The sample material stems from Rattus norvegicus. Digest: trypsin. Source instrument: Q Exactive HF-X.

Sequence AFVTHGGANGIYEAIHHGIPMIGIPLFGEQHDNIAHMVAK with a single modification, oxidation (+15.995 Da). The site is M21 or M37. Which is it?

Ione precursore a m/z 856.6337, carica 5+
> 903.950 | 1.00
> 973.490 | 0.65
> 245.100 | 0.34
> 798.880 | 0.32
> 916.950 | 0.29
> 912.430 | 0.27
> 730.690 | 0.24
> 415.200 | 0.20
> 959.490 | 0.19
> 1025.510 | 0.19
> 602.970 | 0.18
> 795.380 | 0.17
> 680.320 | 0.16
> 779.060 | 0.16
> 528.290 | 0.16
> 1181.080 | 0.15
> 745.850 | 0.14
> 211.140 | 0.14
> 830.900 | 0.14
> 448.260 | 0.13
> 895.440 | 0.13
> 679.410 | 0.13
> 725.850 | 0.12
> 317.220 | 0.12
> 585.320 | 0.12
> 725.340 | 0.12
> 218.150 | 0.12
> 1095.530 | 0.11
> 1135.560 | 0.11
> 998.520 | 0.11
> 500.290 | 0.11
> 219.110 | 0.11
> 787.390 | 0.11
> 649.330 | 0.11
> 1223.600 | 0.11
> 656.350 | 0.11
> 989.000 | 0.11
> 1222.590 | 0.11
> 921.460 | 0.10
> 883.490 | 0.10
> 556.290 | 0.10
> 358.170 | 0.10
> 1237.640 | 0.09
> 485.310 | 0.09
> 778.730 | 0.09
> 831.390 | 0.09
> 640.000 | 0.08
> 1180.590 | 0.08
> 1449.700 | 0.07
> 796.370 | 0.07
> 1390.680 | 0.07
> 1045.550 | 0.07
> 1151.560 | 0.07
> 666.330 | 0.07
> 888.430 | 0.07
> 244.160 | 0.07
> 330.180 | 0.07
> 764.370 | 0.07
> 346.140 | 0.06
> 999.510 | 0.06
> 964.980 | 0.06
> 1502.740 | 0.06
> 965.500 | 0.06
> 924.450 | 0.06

Assigned site M21: AFVTHGGANGIYEAIHHGIPM[+15.9949]IGIPLFGEQHDNIAHMVAK. The ions b21+++ at 730.690, y14++ at 798.880 and y16++ at 903.950 fit M21 and not M37.

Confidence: 0.99
Fragment annotation: y2 218.15; y3 317.22; y4 448.26; y5 585.32; y6 656.35; y8 883.49; y9 998.52; y10 1135.56; y13 1449.70; y13++ 725.34; y14++ 798.88; y16++ 903.95; y16+++ 602.97; y18++ 989.00; y19++ 1045.55; y21+++ 778.73; b2 219.11; b5 556.29; b10 912.43; b11 1025.51; b17++ 888.43; b18++ 916.95; b19++ 973.49; b19+++ 649.33; b21++ 1095.53; b21+++ 730.69; b23++ 1180.59; b23+++ 787.39; y16-NH3++ 895.44; b19-NH3++ 964.98; a5 528.29; int. GIPM[+15.9949] 415.20; y21+++ M+1 779.06